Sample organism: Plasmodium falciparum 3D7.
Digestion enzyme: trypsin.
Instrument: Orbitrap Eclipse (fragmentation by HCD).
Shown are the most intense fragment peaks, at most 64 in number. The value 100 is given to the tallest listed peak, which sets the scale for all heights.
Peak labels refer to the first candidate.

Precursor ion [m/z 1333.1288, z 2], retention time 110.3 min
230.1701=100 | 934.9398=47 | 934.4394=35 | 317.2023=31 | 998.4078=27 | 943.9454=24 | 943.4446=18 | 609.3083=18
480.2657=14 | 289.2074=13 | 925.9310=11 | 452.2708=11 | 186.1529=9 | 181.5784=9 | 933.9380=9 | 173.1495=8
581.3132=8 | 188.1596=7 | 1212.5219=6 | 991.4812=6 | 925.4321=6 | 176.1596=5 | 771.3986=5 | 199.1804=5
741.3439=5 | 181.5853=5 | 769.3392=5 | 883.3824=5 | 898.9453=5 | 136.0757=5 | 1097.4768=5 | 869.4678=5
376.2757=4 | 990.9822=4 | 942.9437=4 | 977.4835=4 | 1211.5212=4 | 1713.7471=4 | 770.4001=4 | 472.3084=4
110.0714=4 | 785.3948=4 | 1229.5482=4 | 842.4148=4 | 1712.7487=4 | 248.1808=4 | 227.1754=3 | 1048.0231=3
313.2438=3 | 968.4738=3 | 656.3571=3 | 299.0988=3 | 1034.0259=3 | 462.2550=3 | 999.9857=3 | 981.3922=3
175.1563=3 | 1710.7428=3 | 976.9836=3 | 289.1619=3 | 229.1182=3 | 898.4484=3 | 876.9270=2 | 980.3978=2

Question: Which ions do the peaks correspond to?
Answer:
136.0757 → Imm-Y
230.1701 → tag ion
289.2074 → a1
317.2023 → b1
452.2708 → a2
462.2550 → b2-H2O
480.2657 → b2
581.3132 → a3
609.3083 → b3
741.3439 → a4
769.3392 → b4
883.3824 → b5
933.9380 → b12-H3PO4 2+
980.3978 → b6-H2O
998.4078 → b6
1097.4768 → b7
1211.5212 → b8
1212.5219 → b8 isotope

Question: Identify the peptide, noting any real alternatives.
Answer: [+229.1629]-SYEC[+57.0215]NDVNK[+229.1629]NS[+79.9663]DIIILDD - secure, 99%